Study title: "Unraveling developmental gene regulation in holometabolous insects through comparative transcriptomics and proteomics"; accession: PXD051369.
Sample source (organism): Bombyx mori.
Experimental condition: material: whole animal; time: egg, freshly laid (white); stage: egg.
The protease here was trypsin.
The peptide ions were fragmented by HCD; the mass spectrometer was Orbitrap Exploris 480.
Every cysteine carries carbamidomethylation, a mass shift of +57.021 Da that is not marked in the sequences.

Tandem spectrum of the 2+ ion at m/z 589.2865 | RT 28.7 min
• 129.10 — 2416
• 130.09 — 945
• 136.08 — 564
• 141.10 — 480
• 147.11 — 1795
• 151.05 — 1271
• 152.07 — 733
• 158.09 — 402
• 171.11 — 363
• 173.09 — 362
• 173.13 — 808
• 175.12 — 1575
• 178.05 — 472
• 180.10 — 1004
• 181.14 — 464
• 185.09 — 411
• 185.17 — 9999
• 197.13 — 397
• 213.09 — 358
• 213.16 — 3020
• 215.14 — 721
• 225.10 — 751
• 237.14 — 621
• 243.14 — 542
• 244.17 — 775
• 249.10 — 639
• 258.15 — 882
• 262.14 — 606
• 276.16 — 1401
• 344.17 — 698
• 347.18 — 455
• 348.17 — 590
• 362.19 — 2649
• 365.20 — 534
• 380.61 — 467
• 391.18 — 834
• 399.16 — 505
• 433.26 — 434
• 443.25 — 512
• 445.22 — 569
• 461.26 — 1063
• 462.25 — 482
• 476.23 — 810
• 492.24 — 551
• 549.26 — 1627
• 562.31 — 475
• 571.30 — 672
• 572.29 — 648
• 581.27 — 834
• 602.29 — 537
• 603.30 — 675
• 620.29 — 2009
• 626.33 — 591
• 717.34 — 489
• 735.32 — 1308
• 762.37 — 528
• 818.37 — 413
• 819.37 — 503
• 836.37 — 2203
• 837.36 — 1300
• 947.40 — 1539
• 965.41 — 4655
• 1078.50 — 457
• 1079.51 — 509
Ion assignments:
147.11: y1
276.16: y2
391.18: y3
492.24: y4
549.26: y5
620.29: y6
735.32: y7
836.37: y8
965.41: y9
1078.50: y10
213.16: b2
129.10: y1-H2O
130.09: y1-NH3
258.15: y2-H2O
602.29: y6-H2O
947.40: y9-H2O
185.17: a2
215.14: int(IE-CO)
243.14: int(IE)
1079.51: y10 13C
Top candidate: VIETDAGTDEK (0.99)
PTMs: none; Elemental formula: C48H80N12O22; Theoretical neutral mass: 1176.5510 Da; Mass error: +6.3 ppm; Backbone bonds with an ion: 10 of 10; Residues whose order the peaks leave open: none